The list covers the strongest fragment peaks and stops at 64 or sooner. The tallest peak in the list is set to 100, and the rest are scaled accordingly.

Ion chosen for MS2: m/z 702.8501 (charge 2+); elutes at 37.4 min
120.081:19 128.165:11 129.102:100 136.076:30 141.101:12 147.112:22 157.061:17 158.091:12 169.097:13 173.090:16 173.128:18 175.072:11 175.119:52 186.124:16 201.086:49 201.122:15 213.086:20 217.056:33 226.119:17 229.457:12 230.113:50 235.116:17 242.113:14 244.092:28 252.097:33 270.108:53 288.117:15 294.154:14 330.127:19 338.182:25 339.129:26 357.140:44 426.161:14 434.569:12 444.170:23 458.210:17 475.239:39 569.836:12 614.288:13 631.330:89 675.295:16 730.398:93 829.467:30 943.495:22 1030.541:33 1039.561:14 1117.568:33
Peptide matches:
1. [+42.0106]-ASSSSNVVGVHYR, confident, 99%
PTMs: acetylation on the N-terminus; Monoisotopic mass: 1403.6793 Da; Error: +4.5 ppm; Backbone bonds with an ion: 9 of 12; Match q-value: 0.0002; Precursor neutral mass: 1403.686 Da
Fragment assignments:
175.119	y1 +R
338.182	y2 +Y
475.239	y3 +H
631.330	y5 +GV
730.398	y6 +V
829.467	y7 +V
1030.541	y9 +SN
1117.568	y10 +S
201.086	b2 +[+42.0106]-AS
288.117	b3 +S
675.295	b7
158.091	y1-NH3
458.210	y3-NH3
270.108	b3-H2O
357.140	b4-H2O
444.170	b5-H2O
173.090	a2
157.061	internal SS-H2O
175.072	internal SS
294.154	internal GVH
136.076	Y immonium

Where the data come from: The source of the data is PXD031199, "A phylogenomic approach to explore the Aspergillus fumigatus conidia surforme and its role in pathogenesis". Recorded for this sample: material: conidial surface peptides (trypsin shaving); medium: potato dextrose agar. The digesting enzyme was trypsin. The mass spectrometer used for acquisition was Q Exactive HF.